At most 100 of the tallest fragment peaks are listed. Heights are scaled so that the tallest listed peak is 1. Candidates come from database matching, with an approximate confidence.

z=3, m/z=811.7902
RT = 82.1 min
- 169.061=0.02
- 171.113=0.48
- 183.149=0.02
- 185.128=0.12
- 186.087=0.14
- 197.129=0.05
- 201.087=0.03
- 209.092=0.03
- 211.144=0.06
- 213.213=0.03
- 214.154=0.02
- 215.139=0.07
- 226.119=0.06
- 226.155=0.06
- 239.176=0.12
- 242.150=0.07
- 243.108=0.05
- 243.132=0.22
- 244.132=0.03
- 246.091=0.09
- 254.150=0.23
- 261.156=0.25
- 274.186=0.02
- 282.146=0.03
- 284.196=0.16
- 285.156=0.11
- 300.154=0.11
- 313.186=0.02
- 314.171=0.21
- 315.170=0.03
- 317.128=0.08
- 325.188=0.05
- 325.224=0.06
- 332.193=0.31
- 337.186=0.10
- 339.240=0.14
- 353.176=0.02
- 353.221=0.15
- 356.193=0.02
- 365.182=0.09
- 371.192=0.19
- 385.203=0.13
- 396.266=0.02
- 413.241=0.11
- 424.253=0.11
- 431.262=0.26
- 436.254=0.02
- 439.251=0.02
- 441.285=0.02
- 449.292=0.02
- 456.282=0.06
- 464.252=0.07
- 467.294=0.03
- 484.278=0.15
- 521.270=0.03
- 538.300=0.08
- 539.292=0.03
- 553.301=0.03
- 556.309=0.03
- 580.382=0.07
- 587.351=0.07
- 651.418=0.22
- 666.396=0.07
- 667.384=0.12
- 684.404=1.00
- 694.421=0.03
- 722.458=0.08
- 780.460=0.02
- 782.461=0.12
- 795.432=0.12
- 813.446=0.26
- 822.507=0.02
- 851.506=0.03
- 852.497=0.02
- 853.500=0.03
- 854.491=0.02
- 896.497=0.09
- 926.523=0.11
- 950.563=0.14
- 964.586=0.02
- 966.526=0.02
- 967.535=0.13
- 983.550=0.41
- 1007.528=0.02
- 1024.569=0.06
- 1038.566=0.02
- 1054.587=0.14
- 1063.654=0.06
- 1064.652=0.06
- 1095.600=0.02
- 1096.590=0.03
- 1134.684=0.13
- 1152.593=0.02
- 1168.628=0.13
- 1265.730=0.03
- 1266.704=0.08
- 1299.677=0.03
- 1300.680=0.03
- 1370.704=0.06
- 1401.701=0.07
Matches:
  VAIEAPLKQIAMNAGLEPGVVANK | 99%
Mods: none
Monoisotopic mass: 2432.3461 Da
Error: +1.1 ppm
Cleavages seen: 19 of 23
Observed mass: 2432.349 Da
Assignments: 171.113 = b2, 183.149 = internal PL-28, 185.128 = internal AI, 186.087 = internal NA, 201.087 = internal EA, 211.144 = internal PL, 214.154 = internal QI-28, 215.139 = internal IE-28, 242.150 = internal QI, 243.108 = internal NAG, 243.132 = internal IE, 244.132 = y2-17, 246.091 = internal MN, 254.150 = internal PGV, 261.156 = y2, 282.146 = internal GLE-18, 284.196 = b3, 285.156 = internal VAN, 300.154 = internal GLE, 313.186 = internal QIA, 314.171 = internal AIE, 315.170 = y3-17, 317.128 = internal AMN, 332.193 = y3, 339.240 = internal PLK, 353.221 = internal PGVV, 356.193 = internal NAGL, 371.192 = internal AGLE, 413.241 = b4, 424.253 = internal PGVVA, 431.262 = y4, 441.285 = internal KQIA, 456.282 = a5, 467.294 = internal PLKQ, 484.278 = b5, 538.300 = internal PGVVAN, 580.382 = internal PLKQI, 587.351 = y6, 651.418 = internal PLKQIA, 667.384 = y7-17, 684.404 = y7, 694.421 = b7, 795.432 = y8-18, 813.446 = y8, 822.507 = b8, 926.523 = y9, 950.563 = b9, 966.526 = y10-17, 983.550 = y10, 1054.587 = y11, 1063.654 = b10, 1064.652 = b10 13C, 1134.684 = b11, 1168.628 = y12, 1265.730 = b12, 1299.677 = y13, 1300.680 = y13 13C, 1370.704 = y14

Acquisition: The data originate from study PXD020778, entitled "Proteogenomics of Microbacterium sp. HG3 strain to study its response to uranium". The material is from Microbacterium sp. Proteins were subjected to digestion with trypsin. Acquisition was done on Q Exactive HF.